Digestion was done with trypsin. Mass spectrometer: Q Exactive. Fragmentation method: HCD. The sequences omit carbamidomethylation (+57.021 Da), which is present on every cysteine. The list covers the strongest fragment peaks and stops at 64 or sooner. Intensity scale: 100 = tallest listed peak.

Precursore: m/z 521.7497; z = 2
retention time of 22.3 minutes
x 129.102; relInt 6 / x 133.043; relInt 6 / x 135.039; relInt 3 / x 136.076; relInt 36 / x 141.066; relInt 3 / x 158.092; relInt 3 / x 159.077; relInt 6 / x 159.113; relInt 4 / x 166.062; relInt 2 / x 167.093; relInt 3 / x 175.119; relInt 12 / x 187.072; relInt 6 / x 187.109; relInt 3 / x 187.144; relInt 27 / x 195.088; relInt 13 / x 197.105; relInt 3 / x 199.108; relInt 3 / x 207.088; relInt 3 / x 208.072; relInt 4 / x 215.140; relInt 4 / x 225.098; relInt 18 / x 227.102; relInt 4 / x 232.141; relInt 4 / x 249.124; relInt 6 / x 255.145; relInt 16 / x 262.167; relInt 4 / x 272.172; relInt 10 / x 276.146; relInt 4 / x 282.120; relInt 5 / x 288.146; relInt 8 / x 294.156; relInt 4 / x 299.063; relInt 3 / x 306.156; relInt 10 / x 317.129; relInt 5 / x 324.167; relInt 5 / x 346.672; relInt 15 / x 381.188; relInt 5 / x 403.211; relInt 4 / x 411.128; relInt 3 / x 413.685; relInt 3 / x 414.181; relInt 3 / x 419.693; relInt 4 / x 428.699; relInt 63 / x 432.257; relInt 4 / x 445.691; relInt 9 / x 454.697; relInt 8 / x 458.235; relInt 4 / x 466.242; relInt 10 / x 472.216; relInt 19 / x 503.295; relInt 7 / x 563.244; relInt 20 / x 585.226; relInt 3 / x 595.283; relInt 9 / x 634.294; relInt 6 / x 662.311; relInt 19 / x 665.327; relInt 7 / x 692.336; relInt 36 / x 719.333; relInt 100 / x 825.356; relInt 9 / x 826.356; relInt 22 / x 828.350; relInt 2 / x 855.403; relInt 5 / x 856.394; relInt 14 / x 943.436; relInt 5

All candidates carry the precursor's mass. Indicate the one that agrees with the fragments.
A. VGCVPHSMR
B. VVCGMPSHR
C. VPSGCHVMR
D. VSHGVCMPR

Final answer: D, VSHGVCMPR. Match counts for b and y ions: 5 for A, 3 for B, 4 for C and 12 for D.

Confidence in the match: very strong
Annotated peaks:
133.043,imm(C(cam))
158.092,y1-17
159.113,a2
167.093,int HG-28
175.119,y1
187.109,b2
195.088,int HG
197.105,int SH-28
207.088,int SH-18
225.098,int SH
255.145,y2-17
272.172,y2
282.120,int SHG
294.156,int HGV
306.156,b3-18
317.129,int GVC
324.167,b3
381.188,b4
403.211,y3
428.699,y7^2+
472.216,y8^2+
563.244,y4
662.311,y5
719.333,y6
856.394,y7